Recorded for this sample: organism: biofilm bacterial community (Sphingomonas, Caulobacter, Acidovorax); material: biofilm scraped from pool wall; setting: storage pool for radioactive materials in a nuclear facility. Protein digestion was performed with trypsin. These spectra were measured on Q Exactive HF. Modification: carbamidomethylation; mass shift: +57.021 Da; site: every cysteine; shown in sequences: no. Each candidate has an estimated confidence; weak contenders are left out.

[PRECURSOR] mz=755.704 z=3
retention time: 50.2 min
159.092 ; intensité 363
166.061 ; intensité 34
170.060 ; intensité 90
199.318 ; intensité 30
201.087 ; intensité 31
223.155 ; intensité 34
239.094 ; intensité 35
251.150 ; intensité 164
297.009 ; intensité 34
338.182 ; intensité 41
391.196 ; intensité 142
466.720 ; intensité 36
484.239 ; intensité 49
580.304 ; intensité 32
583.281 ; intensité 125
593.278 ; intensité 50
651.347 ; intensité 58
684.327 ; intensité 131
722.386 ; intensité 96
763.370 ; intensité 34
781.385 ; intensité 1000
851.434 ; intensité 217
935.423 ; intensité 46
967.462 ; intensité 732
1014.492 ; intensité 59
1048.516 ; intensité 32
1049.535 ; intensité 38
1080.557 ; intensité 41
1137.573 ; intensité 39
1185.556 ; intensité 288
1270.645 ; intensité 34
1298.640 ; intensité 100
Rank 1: IHSIEAAEYNGIWPTSSFSR
Est. probability: 99%
Chemical formula: C102H149N27O32; Monoisotopic mass: 2264.0862 Da; Backbone bonds with an ion: 13 of 19; Neutral mass: 2264.090 Da
Identified fragments: Imm-W at 159.09, int. EA at 201.09, a2 at 223.16, b2 at 251.15, b3 at 338.18, y7 2+ at 391.20, y8 2+ at 484.24, b5 at 580.30, y5 at 583.28, b11 2+ at 593.28, b6 at 651.35, y6 at 684.33, b7 at 722.39, y7-H2O at 763.37, y7 at 781.39, b8 at 851.43, y8 at 967.46, b9 at 1014.49, y9 at 1080.56, y10 at 1137.57, b11 at 1185.56, a12 at 1270.65, b12 at 1298.64